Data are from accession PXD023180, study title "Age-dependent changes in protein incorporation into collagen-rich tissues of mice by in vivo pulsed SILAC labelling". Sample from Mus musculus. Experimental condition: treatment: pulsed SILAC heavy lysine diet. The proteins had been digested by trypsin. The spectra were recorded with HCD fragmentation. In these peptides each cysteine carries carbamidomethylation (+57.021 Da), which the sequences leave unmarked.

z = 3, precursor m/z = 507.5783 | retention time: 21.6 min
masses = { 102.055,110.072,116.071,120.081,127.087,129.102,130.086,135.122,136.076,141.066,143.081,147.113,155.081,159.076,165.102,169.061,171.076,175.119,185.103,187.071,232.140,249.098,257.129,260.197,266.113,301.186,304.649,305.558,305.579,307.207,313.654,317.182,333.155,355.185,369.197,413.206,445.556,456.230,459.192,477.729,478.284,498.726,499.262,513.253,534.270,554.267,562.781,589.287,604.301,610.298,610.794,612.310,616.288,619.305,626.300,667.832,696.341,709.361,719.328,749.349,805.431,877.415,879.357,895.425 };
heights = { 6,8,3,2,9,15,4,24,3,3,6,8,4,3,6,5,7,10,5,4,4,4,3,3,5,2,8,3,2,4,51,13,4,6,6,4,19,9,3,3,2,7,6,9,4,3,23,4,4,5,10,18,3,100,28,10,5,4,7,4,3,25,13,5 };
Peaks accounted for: 102.055 a1; 110.072 immonium H; 127.087 int. GP-CO; 143.081 int. P(+15.99)G-CO; 155.081 int. GP; 159.076 a2; 169.061 b2-H2O; 171.076 int. P(+15.99)G; 175.119 y1; 185.103 y3^2; 187.071 b2; 232.140 y2; 257.129 y5^2; 266.113 b3-H2O; 304.649 y6-H2O^2; 313.654 y6^2; 369.197 y3; 413.206 y12^3; 445.556 y13^3; 456.230 y4; 477.729 y9^2; 513.253 y5; 534.270 y10^2; 554.267 y11-NH3^2; 562.781 y11^2; 610.298 y12-H2O^2; 610.794 y12-NH3^2; 612.310 int. P(+15.99)GLRGD; 619.305 y12^2; 626.300 y6; 667.832 y13^2; 696.341 y14^2; 877.415 b9-H2O; 895.425 b9
Interpretation: EGPP(+15.99)GLRGDP(+15.99)GSHGR
Conf.: 90%
Calculated mass: 1519.7128 Da
Bonds covered: 12 of 14
Source protein: Collagen alpha-2(V) chain (Col5a2, Q3U962)
Residues: 936-950